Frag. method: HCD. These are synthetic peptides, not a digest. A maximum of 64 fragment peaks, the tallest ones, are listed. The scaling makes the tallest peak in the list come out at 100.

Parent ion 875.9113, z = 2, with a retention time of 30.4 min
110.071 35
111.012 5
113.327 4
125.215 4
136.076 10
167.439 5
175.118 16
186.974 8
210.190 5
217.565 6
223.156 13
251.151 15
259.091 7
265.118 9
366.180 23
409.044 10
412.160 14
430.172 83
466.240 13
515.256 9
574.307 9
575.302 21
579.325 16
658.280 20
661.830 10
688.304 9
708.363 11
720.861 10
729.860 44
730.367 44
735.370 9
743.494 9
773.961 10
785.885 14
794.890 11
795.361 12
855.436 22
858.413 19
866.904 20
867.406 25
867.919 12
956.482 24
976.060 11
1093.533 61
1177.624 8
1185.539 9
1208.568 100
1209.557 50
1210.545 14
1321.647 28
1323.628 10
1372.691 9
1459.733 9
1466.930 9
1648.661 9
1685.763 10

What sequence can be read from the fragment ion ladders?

Precursor m/z 875.9113 at 2+ works out to 1749.808 Da neutral mass.

The y ions, taken from the C-terminus, build up from water plus a proton (19.018):
y1 175.118: +156.100 = R
y3 466.240: +291.122 = a gap that may be Q + Y (this step gives no order)
y4 579.325: +113.085 = L/I
y5 708.363: +129.038 = E
y6 855.436: +147.073 = F
y7 956.482: +101.046 = T
y8 1093.533: +137.051 = H
y9 1208.568: +115.035 = D
y10 1321.647: +113.079 = L/I
Gap between the last y ion and the whole peptide (MH+): 429.17 = a stretch of undetermined residues

Series: b; read from: N-terminus; start: a proton (1.007):
b? 430.172: +429.165 = a stretch of undetermined residues
b? 658.280: +228.108 = a gap that may be D + L/I, or E + V, or M + P (this step gives no order)

So far the sequence reads <429.165>LDHTFEL<291.122>R, with masses in place of the unread parts. I and L are not distinguished.

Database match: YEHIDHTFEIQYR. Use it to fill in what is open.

429.165 = YEH (calculated 429.165)
291.122 = QY (calculated 291.122)
Peptide mass: 1749.811 Da (calculated).

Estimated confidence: almost certain
Fragment matches:
175.118	y1
466.240	y3
579.325	y4
708.363	y5
855.436	y6
956.482	y7
1093.533	y8
1208.568	y9
1321.647	y10
729.860	y11²⁺
430.172	b3
658.280	b5
720.861	y11-H2O²⁺
412.160	b3-H2O
265.118	a2
866.904	p-H2O²⁺
867.406	p-NH3²⁺
223.156	internal HI-CO
251.151	internal HI
366.180	internal HID
110.071	imm(H)
136.076	imm(Y)
730.367	y11²⁺+i